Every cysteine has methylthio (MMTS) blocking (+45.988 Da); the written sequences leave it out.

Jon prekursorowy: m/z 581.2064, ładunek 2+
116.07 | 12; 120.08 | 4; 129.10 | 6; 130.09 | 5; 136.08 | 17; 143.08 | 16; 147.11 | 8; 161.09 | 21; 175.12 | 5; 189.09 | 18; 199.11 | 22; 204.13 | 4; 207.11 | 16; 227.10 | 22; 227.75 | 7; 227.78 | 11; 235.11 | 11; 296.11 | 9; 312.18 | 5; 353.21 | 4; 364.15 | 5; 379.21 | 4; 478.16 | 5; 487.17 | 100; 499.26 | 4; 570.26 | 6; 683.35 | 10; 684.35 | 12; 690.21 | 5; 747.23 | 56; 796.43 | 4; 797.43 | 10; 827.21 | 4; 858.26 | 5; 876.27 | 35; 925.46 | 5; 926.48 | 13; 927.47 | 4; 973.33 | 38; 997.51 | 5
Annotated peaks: y1 at 147.11; y2 at 296.11; y6 at 690.21; y7 at 747.23; y8 at 876.27; y9 at 973.33; y9^2 at 487.17; b2 at 189.09; y1-H2O at 129.10; y1-NH3 at 130.09; y8-H2O at 858.26; y9-H2O^2 at 478.16; a2 at 161.09; internal-TP at 199.11; internal-PE at 227.10
ID: STPEGCSSACK (near certain)
Mods: only the fixed ones | Elemental formula: C42H72N12O18S4 | Precursor mass error: +1.0 ppm | Bonds covered: 6 of 10 | Source protein: Insulin-like growth factor 2 mRNA-binding protein 1 (IGF2BP1, Q9NZI8) | Residues: 248-258 | Protein's organism: Homo sapiens | Cleavage: one end was not made by the enzyme

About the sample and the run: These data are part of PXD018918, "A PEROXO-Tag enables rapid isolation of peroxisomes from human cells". organism=Homo sapiens. Sample conditions: strain: HEK293T; material: whole-cell lysate; extract: none (whole-cell digest); pool: Control-PEROXO and HA-PEROXO cells combined, high pH fractionated. Digestion protease: trypsin. These spectra were measured on Q Exactive HF-X.